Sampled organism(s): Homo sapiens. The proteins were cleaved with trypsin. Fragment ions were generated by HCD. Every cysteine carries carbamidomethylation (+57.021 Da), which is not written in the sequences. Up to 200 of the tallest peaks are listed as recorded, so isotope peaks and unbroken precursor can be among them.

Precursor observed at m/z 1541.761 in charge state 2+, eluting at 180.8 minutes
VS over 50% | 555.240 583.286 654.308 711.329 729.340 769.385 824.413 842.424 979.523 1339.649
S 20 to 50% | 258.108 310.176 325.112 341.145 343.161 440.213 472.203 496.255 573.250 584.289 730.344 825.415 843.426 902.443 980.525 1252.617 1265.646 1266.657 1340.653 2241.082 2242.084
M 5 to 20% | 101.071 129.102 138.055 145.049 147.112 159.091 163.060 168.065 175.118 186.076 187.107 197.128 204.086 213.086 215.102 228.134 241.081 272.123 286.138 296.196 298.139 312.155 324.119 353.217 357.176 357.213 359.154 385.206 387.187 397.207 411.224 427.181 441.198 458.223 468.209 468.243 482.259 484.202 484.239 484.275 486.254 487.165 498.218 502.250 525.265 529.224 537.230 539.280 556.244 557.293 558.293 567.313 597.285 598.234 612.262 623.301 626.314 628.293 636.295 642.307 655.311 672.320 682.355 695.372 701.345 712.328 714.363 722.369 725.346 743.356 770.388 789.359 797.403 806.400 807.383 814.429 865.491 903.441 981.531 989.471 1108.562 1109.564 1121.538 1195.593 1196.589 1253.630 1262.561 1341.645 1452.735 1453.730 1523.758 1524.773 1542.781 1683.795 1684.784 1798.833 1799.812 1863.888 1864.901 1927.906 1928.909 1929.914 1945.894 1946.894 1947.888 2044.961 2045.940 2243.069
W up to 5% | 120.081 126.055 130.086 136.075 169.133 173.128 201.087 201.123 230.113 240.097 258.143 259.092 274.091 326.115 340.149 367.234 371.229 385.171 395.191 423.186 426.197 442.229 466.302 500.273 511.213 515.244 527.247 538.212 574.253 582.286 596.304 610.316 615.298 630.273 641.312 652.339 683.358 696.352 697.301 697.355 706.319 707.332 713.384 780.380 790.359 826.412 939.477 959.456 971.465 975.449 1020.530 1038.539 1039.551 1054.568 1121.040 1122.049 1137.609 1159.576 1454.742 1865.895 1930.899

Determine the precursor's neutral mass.
3081.507 Da, which is the difference m/z − 1.00728 multiplied by 2.

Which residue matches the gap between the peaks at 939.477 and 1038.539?
The interval measures 99.062 and matches valine (V), residue mass 99.068.

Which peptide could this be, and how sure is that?
1. DVQETVGLPVVFDCAISGSEPISVSWYK - 0.99

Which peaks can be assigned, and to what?
147.112 is y1 +K, 310.176 is y2 +Y, 496.255 is y3 +W, 583.286 is y4 +S, 682.355 is y5 +V, 769.385 is y6 +S, 979.523 is y8 +PI, 1108.562 is y9 +E, 1195.593 is y10 +S, 1252.617 is y11 +G, 1339.649 is y12 +S, 1452.735 is y13 +I, 1523.758 is y14 +A, 1683.795 is y15 +C, 1798.833 is y16 +D, 1945.894 is y17 +F, 2044.961 is y18 +V, 2241.082 is y20 +PV, 1121.040 is y20 2+, 215.102 is b2 +DV, 343.161 is b3 +Q, 472.203 is b4 +E, 573.250 is b5 +T, 672.320 is b6 +V, 729.340 is b7 +G, 842.424 is b8 +L, 939.477 is b9 +P, 1038.539 is b10 +V, 1137.609 is b11 +V, 129.102 is y1-H2O, 130.086 is y1-NH3, 555.240 is b5-H2O, 654.308 is b6-H2O, 711.329 is b7-H2O, 824.413 is b8-H2O, 1020.530 is b10-H2O, 187.107 is a2, 701.345 is a7, 814.429 is a8, 169.133 is PV-CO internal, 173.128 is TV-CO internal, 197.128 is PV internal, 201.123 is TV internal, 228.134 is VQ internal, 230.113 is QE-CO internal, 240.097 is QE-H2O internal, 258.108 is QE internal, 258.143 is TVG internal, 296.196 is PVV internal, 341.145 is QET-H2O internal, 357.176 is VQE internal, 359.154 is QET internal, 367.234 is VGLP internal, 371.229 is TVGL internal, 387.187 is ETVG internal, 458.223 is VQET internal, 484.275 is PISVS internal, 558.293 is PVVFD internal, 101.071 is immonium Q, 120.081 is immonium F, 136.075 is immonium Y, 159.091 is immonium W, 556.244 is b5-H2O isotope, 574.253 is b5 isotope, 584.289 is y4 isotope, 655.311 is b6-H2O isotope, 683.358 is y5 isotope, 712.328 is b7-H2O isotope, 730.344 is b7 isotope, 770.388 is y6 isotope, 825.415 is b8-H2O isotope, 826.412 is b8-H2O 2nd isotope, 843.426 is b8 isotope, 980.525 is y8 isotope, 981.531 is y8 2nd isotope, 1039.551 is b10 isotope, 1109.564 is y9 isotope, 1121.538 is y20 2+ isotope, 1122.049 is y20 2+ 2nd isotope, 1196.589 is y10 isotope, 1253.630 is y11 isotope, 1340.653 is y12 isotope, 1341.645 is y12 2nd isotope, 1453.730 is y13 isotope, 1454.742 is y13 2nd isotope, 1524.773 is y14 isotope, 1684.784 is y15 isotope, 1946.894 is y17 isotope, 1947.888 is y17 2nd isotope, 2242.084 is y20 isotope, 2243.069 is y20 2nd isotope

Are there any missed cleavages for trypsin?
No site was missed.